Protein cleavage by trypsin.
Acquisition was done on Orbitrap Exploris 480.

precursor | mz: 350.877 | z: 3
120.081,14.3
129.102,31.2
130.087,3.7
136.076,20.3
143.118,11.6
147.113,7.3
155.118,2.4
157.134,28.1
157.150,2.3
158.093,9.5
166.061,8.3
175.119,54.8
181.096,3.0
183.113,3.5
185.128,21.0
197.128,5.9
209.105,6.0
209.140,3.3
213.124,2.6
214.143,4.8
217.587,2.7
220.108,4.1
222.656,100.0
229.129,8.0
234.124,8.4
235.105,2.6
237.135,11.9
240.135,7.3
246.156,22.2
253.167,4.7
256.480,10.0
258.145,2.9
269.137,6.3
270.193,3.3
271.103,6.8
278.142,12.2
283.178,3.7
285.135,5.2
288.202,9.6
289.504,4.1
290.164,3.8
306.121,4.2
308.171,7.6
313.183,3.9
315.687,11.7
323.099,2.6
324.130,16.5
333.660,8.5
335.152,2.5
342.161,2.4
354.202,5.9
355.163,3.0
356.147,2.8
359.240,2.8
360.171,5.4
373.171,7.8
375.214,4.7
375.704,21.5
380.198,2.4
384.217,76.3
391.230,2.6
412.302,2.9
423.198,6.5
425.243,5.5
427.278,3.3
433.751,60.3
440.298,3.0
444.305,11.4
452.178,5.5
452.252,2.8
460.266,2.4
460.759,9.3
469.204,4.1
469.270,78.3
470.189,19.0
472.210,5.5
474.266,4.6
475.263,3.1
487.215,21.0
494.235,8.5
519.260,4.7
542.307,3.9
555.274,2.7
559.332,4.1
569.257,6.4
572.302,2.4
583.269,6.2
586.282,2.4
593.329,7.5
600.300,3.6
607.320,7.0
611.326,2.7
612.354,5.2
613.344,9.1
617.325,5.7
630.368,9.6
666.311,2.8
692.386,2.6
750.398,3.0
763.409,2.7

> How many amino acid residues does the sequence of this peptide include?
Number of residues: 9.

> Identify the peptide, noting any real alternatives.
LAVHADLRR
Probability: 99%

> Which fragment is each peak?
a2 157.13 | y1-17 158.09 | y1 175.12 | b2 185.13 | int. HA 209.11 | int. VH-28 209.14 | y3-17^2 214.14 | y3^2 222.66 | int. VH 237.14 | y6^3 256.48 | int. LR 270.19 | y7^3 289.50 | int. AVH 308.17 | y8^3 313.18 | y5^2 315.69 | int. HAD 324.13 | y6-18^2 375.21 | y6-17^2 375.70 | y6^2 384.22 | int. VHAD 423.20 | y3-17 427.28 | y7^2 433.75 | y3 444.31 | y8-18^2 460.27 | y8-17^2 460.76 | y8^2 469.27 | y4-17 542.31 | y4 559.33 | b6 607.32 | y5-18 612.35 | y5-17 613.34 | y5 630.37 | y6-17 750.40